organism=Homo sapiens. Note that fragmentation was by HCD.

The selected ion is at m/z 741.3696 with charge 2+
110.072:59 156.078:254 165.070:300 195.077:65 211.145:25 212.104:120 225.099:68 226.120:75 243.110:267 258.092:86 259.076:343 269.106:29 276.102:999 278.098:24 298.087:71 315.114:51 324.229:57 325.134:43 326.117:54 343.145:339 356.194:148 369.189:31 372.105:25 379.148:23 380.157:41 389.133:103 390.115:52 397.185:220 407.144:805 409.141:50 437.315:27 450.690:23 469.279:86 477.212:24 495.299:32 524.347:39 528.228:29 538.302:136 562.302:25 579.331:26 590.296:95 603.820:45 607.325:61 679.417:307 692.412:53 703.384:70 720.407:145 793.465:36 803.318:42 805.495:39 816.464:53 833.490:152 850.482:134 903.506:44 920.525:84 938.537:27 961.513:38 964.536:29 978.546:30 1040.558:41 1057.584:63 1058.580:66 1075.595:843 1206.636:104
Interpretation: M(ox)QMPQGNPLLLSH - 0.99
Monoisotopic mass: 1480.7167 Da
Bond coverage: 10 of 12
Source protein: Sorting nexin-8 (SNX8, Q9Y5X2)
Position in protein: 54-66
Residues the ladder does not order: M1-Q2, P8-L9
Peak assignments: 276.102 (b2); 1075.595 (y10); 407.144 (b3); 259.076 (b2-NH3); 343.145 (b3-CH4SO); 679.417 (y6); 243.110 (y2); 156.078 (y1); 397.185 (internal PQGN); 356.194 (y3); 538.302 (y10++); 850.482 (y8); 212.104 (b2-CH4SO); 1206.636 (y11); 389.133 (b3-H2O); 258.092 (b2-H2O); 469.279 (y4); 226.120 (internal PQ); 225.099 (y2-H2O); 1058.580 (y10-H2O 13C); 1057.584 (y10-H2O); 607.325 (internal PQGNPL); 110.072 (immonium H); 324.229 (internal PLL); 390.115 (b3-NH3); 603.820 (y11++); 803.318 (b7); 524.347 (internal PLLLS); 961.513 (y9-NH3); 793.465 (y7); 978.546 (y9); 437.315 (internal PLLL); 211.145 (internal PL); 379.148 (a3)